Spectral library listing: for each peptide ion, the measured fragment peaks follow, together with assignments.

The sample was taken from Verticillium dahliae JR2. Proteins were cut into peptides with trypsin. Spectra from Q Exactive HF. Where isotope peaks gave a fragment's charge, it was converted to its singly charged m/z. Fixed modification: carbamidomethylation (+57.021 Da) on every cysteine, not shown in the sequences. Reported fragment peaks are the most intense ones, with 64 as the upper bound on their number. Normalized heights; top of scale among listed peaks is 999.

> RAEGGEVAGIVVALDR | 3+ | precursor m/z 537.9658
120.081 23
129.102 17
136.076 20
143.118 104 int(VA-CO)
158.093 20 y1-NH3
171.113 60 int(VA)
171.149 103 int(VV-CO)
175.119 310 y1
185.165 19
199.145 65 int(VV)
201.123 12
203.506 17
235.119 15
247.564 11
270.180 48 int(GIV)
273.120 53 y2-NH3
290.146 73 y2
300.639 18 b6 2+
305.171 14
350.173 26 b7 2+
385.692 26 b8 2+
386.202 46 y3-NH3
403.229 146 y3
423.734 19
457.244 15 y4-NH3
470.744 21 b10 2+
471.232 26 b5
474.268 585 y4
556.309 12 y5-NH3
572.277 16 a6
573.238 22
573.336 753 y5
600.273 517 b6
623.260 38
671.341 58
672.405 657 y6
681.325 19 b7-H2O
688.399 38
699.341 330 b7
742.387 57 a8
770.378 89 b8
785.487 48 y7
799.409 72 a9
827.402 999 b9
842.508 230 y8
888.486 14
912.492 107 a10
913.518 82
914.541 27
940.485 362 b10
1011.561 17 a11
1039.548 76 b11
P(correct): 99%

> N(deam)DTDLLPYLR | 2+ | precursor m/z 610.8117
85.029 21
86.097 85 imm(L/I)
88.040 12 a1
89.060 11
91.058 40
110.071 12
120.081 48
129.055 12
129.102 21
136.075 14 imm(Y)
140.107 11
149.045 23
153.066 13
155.346 10
158.045 42
167.055 53
175.119 118 y1
185.056 71
189.085 11 int(DT-CO)
199.072 16 int(DT-H2O)
203.066 43 a2
217.081 61 int(DT)
221.084 120
222.864 22
222.887 19
231.061 182 b2
239.095 239
240.095 41
263.055 20
281.052 20
285.009 99
286.103 23
299.061 233
303.019 51
303.086 300
314.097 43 b3-H2O
330.165 62 int(TDL)
332.106 69 b3
344.143 39
344.976 14
355.069 999
361.971 12
373.079 182
374.206 17 int(LPY)
401.129 14
411.113 22
415.036 53
418.992 73
429.127 99 b4-H2O
447.134 99 b4
451.264 15 y3
458.270 16
515.198 19
531.288 46 y4-NH3
542.204 25 b5-H2O
548.319 755 y4
551.237 15
560.217 52 b5
644.377 14 y5-NH3
661.403 299 y5
774.489 177 y6
856.530 10
889.510 127 y7
990.553 69 y8
P(correct): 99%

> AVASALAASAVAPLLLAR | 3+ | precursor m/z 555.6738
120.081 17
143.118 319 a2
159.076 20 int(AS)
169.097 17 int(AP)
171.113 222 b2
175.119 60 y1
183.150 75 int(PL-CO)
185.129 37 int(AL)
211.144 70 int(PL)
212.103 79 int(ASA-H2O)
230.114 35 int(ASA)
242.150 40 b3
246.157 30 y2
256.165 18 int(ALA)
258.145 18 int(VAS)
272.159 16 int(SAL)
282.176 22
283.139 43
301.151 29 int(AASA)
311.172 40 b4-H2O
315.201 17
324.229 43 int(PLL)
325.187 41
329.182 20 b4
343.197 43 int(ASAL)
359.240 70 y3
377.252 23 y7 2+
382.209 45 b5-H2O
386.239 18
395.265 18 int(APLL)
396.224 53
398.221 26
400.219 39 b5
414.234 62
453.244 18
467.259 31
468.274 15
471.257 22
472.325 160 y4
474.211 16
483.255 45
485.268 46
495.292 37 b6-H2O
513.303 50 b6
522.265 18
536.279 18
566.330 31 b7-H2O
584.343 55 b7
585.413 100 y5
625.331 40
637.367 17 b8-H2O
653.363 49
655.377 44 b8
665.432 18 y6-NH3
682.462 999 y6
724.400 162 b9-H2O
742.405 23 b9
753.499 370 y7
795.437 47 b10-H2O
852.567 196 y8
923.602 70 y9
1010.635 118 y10
1081.673 93 y11
1152.712 50 y12
P(correct): 99%